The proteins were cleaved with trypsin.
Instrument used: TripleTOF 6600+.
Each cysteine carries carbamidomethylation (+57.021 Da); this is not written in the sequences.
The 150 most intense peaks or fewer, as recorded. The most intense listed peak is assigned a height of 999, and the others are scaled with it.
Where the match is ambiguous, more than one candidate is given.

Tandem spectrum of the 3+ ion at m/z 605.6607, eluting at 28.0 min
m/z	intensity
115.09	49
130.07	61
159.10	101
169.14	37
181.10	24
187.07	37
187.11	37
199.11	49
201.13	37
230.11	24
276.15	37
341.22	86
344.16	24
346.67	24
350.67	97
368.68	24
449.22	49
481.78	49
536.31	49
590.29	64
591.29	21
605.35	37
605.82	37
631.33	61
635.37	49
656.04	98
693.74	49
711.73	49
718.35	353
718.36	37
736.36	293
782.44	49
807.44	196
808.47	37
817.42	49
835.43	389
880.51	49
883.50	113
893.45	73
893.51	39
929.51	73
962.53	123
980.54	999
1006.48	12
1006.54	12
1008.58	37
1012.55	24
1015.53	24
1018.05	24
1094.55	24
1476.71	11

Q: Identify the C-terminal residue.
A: That is lysine (K).

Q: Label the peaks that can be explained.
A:
mz,ion
130.07,y2-NH3²⁺
181.10,internal-PT-H2O
187.11,internal-SV
199.11,internal-PT
276.15,y2
368.68,b6²⁺
449.22,b3
481.78,y8-H2O²⁺
536.31,y4
631.33,b11-H2O²⁺
635.37,y5
718.35,b6-H2O
736.36,b6
782.44,y6
807.44,a7
817.42,b7-H2O
835.43,b7
883.50,y7
962.53,y8-H2O
980.54,y8
1015.53,b9-H2O

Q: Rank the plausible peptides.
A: {"RYEVTSVPTFVFIEK": "99%"}

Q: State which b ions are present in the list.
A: b3, b6 and b7.

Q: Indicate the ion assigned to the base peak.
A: Ion y8 is the peak at m/z 980.54: the last 8 residues (PTFVFIEK), charge 1+.

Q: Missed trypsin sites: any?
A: Count: 1. Location: after R1.